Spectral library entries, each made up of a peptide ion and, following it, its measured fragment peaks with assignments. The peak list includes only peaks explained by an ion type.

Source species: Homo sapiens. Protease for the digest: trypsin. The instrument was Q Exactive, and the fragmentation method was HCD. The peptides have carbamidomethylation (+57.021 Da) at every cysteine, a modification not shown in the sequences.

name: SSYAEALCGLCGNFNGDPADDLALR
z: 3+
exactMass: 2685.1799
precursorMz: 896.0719
peaks:
  120.081: 31  # immonium F
  133.044: 4  # immonium C(cam)
  136.076: 23  # immonium Y
  175.119: 12  # y1+
  284.125: 5  # internal DPA
  288.202: 5  # y2+
  320.125: 11  # b3-H2O+
  331.143: 5  # internal LCG
  338.134: 4  # b3+
  359.240: 9  # y3+
  409.173: 9  # b4+
  435.739: 27  # y8++
  472.325: 5  # y4+
  538.217: 8  # b5+
  570.273: 5  # y11-NH3++
  587.352: 10  # y5+
  591.241: 12  # b6-H2O+
  609.253: 12  # b6+
  702.377: 16  # y6+
  704.319: 4  # b7-H2O+
  722.332: 11  # b7+
  870.468: 100  # y8+
  939.386: 4  # b9+
  985.488: 11  # y9+
  1042.511: 29  # y10+
  1139.548: 18  # y11-NH3+
  1156.566: 17  # y11+
  1303.619: 9  # y12+
P(correct): 99%

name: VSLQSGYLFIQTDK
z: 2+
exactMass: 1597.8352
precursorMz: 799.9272
peaks:
  101.072: 14  # immonium Q
  120.081: 14  # immonium F
  136.076: 17  # immonium Y
  187.108: 27  # b2+
  282.182: 31  # b3-H2O+
  329.184: 15  # internal SLQ
  363.189: 24  # y3+
  491.248: 29  # y4+
  604.333: 28  # y5+
  641.329: 21  # y11-H2O++
  751.405: 38  # y6+
  864.488: 35  # y7+
  1027.554: 22  # y8+
  1084.570: 54  # y9+
  1171.603: 100  # y10+
  1282.642: 21  # y11-NH3+
P(correct): 99%